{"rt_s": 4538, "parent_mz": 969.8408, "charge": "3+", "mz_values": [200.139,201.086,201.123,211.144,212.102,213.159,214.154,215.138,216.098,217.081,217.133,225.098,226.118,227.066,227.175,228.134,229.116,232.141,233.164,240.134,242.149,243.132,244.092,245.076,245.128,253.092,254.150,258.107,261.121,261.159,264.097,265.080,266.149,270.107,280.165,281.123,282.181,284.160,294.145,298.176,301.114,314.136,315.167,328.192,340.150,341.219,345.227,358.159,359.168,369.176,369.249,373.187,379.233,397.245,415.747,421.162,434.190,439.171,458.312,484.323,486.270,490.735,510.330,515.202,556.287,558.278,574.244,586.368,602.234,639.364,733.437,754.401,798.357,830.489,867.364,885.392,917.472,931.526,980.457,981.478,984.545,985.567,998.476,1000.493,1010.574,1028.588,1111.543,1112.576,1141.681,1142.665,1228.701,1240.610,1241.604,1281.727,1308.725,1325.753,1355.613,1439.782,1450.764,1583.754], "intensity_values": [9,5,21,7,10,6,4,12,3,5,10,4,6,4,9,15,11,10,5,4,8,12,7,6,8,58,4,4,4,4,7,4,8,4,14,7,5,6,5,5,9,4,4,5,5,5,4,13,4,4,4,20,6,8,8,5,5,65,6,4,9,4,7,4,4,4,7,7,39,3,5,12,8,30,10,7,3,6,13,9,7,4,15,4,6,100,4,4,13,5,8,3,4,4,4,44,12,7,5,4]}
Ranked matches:
1. DHWYPVSLIEDLNPSLPTPFQLLGR (very high, 99%)
PTMs: none; Elemental formula: C136H203N33O38; Matched intensity: 79%; Bonds covered: 21 of 24
Fragment annotation: y2 = 232.141, y3 = 345.227, y4 = 458.312, y5 = 586.368, y6 = 733.437, y7 = 830.489, y7++ = 415.747, y8 = 931.526, y9 = 1028.588, y10 = 1141.681, y11 = 1228.701, y12 = 1325.753, y13 = 1439.782, b2 = 253.092, b3 = 439.171, b4 = 602.234, b6 = 798.357, b7 = 885.392, b8 = 998.476, b9 = 1111.543, b9++ = 556.287, b10 = 1240.610, b11 = 1355.613, y3-NH3 = 328.192, y9-H2O = 1010.574, y12-NH3 = 1308.725, b3-H2O = 421.162, b7-H2O = 867.364, b7-H2O++ = 434.190, b8-H2O = 980.457, b8-H2O++ = 490.735, a2 = 225.098, a4 = 574.244, int. LN-CO = 200.139, int. SL = 201.123, int. LP = 211.144, int. NP = 212.102, int. QL-CO = 214.154, int. IE-CO = 215.138, int. ED-CO = 217.081, int. PF-CO = 217.133, int. ED-H2O = 227.066, int. LI = 227.175, int. LN = 228.134, int. QL = 242.149, int. IE = 243.132, int. ED = 245.076, int. PF = 245.128, int. YP = 261.121, int. PVS-H2O = 266.149, int. PSL-H2O = 280.165, int. PVS = 284.160, int. PSL = 298.176, int. IED-H2O = 340.150, int. IED = 358.159, int. PFQ = 373.187, int. PVSL = 397.245, int. PFQL = 486.270, int. PVSLI = 510.330, b10 iso1 = 1241.604

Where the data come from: Cleaved with trypsin. How were the ions fragmented? By HCD.